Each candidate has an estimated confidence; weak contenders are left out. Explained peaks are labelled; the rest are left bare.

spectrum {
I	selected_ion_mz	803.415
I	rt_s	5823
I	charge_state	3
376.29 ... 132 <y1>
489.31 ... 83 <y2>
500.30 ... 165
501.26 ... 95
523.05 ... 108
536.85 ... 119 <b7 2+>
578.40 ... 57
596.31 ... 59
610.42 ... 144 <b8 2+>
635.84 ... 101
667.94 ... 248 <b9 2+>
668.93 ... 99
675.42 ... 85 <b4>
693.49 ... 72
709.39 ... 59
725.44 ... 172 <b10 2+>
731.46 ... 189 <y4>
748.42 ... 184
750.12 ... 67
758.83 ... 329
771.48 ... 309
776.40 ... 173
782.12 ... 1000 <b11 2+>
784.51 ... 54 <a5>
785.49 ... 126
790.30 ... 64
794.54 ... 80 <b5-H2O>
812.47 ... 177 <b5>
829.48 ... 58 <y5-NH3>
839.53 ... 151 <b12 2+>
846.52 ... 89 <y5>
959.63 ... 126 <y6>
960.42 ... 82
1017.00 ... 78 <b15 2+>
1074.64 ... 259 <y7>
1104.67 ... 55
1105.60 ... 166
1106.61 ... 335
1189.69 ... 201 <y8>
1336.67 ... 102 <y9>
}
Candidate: (tmt)-M(ox)ALNHPYFN(deam)DLDNQIK(tmt)
Est. probability: 99%
Explained intensity: 57% | Bonds covered: 10 of 15 | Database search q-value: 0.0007 | Species: Homo sapiens | Precursor neutral mass: 2407.223 Da | Order not shown by the fragments: M1-N4, P6-Y7, N13-Q14

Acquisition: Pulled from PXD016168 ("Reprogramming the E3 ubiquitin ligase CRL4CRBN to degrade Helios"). The sample was obtained from Homo sapiens. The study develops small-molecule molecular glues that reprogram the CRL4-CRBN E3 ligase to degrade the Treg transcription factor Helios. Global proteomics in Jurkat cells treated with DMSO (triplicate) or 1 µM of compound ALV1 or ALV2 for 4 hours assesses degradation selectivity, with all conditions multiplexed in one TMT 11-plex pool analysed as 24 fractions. Sample conditions: run type: fraction series; strain: Jurkat; material: cells; health: T-cell acute lymphoblastic leukemia cell line; time: 4 hours; tmt channels: vehicle (DMSO) x3, ALV1 1 µM, ALV2 1 µM; fraction: 9. Proteins were subjected to digestion with trypsin. Run on Orbitrap Fusion Lumos, fragmented with CID. Fragments were measured at unit resolution, so match them within 0.5 m/z.